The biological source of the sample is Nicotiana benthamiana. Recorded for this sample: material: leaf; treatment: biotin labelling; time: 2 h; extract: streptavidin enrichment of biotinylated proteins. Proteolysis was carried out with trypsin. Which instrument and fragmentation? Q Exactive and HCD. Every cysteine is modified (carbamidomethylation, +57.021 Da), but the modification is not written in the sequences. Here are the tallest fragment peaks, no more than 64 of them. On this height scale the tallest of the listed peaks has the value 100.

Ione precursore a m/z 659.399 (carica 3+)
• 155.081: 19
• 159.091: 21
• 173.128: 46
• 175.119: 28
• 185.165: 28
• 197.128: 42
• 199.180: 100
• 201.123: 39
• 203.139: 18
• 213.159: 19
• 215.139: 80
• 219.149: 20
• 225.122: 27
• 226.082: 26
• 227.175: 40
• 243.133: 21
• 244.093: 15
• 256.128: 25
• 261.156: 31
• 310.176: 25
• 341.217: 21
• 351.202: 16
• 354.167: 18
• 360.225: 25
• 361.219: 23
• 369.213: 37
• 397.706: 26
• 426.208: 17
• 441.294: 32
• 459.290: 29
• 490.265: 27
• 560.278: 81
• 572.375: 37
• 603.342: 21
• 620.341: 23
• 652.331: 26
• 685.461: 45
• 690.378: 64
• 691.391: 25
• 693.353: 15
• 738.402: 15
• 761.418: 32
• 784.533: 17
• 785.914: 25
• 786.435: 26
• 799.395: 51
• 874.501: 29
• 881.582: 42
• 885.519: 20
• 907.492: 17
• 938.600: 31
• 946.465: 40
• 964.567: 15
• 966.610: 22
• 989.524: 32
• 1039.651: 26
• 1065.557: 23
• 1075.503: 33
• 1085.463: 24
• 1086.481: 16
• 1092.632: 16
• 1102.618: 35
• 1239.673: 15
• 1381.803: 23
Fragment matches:
ion	m/z
y2 +NK	261.156
y3 +V	360.225
y4 +V	459.290
y5 +L	572.375
y6 +I	685.461
y7 +V	784.533
y8 +P	881.582
y8++	441.294
y9 +G	938.600
y10 +T	1039.651
y14	1381.803
b2 +II	227.175
a2	199.180
int(PGT)	256.128
int(IPGT)	369.213
Peptide: IIPGTLPSSATGPVILVVNK (confidence 99%)
Mods: none
Elemental formula: C91H158N22O26
Calculated mass: 1975.1718 Da
Intensity explained: 28%
Bond coverage: 11 of 19
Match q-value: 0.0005
From protein: Phosphoglucan, water dikinase, chloroplastic-like isoform X2 (LOC107824089, A0AC58SK05)
Location: 729-748
Neutral mass: 1975.175 Da
Residues the ladder does not order: P3-L6, P7-A10, N19-K20
Likely also present: ENYTVMHLDLASLESVR, charge 3, m/z 659.66; its peaks: y1 175.119, b2 244.093, y3 361.219, y4 490.265, y5 603.342, y6 690.378, y7 761.418, y8 874.501, y9 989.524, y11 1239.673